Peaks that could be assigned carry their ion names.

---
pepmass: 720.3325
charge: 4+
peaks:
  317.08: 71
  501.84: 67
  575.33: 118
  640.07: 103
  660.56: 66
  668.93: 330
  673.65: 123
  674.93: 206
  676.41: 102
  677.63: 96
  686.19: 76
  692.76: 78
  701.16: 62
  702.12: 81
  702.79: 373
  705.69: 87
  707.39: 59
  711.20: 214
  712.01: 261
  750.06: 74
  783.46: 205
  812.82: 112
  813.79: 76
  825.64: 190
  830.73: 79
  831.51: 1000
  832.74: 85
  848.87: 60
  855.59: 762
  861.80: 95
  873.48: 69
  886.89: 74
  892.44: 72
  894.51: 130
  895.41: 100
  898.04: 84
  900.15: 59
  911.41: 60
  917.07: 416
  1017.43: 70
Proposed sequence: not identified
Measured neutral mass: 2877.301 Da

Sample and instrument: Sampled organism(s): Mus musculus. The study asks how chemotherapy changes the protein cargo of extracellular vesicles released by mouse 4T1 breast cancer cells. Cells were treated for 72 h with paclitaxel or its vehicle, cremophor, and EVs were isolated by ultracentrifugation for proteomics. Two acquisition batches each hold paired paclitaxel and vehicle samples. Recorded for this sample: strain: 4T1; material: extracellular vesicles; treatment: paclitaxel; time: 72 h; medium: EV-depleted medium with 5% FBS. The measurements were made on LTQ Orbitrap Elite. Low-resolution MS/MS; allow 0.5 m/z on fragment masses.